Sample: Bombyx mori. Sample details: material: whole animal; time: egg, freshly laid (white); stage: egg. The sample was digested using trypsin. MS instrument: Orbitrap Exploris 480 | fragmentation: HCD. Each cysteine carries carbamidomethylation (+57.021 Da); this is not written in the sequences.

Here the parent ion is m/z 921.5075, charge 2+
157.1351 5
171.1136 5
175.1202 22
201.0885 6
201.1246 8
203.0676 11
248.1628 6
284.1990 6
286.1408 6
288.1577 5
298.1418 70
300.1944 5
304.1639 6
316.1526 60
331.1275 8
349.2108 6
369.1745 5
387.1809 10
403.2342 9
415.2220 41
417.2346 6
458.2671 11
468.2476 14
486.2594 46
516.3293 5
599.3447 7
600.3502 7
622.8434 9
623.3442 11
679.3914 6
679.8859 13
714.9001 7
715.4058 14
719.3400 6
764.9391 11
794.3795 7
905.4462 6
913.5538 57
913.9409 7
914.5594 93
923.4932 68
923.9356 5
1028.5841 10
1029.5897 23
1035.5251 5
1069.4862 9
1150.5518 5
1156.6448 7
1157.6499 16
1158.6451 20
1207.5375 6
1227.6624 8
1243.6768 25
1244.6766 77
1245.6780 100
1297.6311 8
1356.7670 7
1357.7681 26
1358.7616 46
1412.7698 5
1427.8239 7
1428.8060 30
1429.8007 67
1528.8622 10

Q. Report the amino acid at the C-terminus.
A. Residue: arginine (R).

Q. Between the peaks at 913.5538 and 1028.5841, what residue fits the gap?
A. The step is 115.0303; aspartate (D) has residue mass 115.0269 and matches it.

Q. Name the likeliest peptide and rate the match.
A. DSLVAISQDPATKIVER - 99%

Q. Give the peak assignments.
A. 175.1202 = y1 | 203.0676 = b2 | 284.1990 = internal LVA | 288.1577 = a3 | 298.1418 = b3-H2O | 300.1944 = internal SLV | 304.1639 = y2 | 316.1526 = b3 | 331.1275 = internal SQD | 403.2342 = y3 | 415.2220 = b4 | 458.2671 = a5 | 468.2476 = b5-H2O | 486.2594 = b5 | 599.3447 = b6 | 913.5538 = y8 | 1028.5841 = y9 | 1156.6448 = y10 | 1243.6768 = y11 | 1356.7670 = y12

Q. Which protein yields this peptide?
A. Vitellogenin (VG, Q27309), residues 1059 to 1075; the same sequence is also encoded elsewhere (other genes: 1).

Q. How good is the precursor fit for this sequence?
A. Since the calculated m/z is 921.5020, the error works out to +6.0 ppm.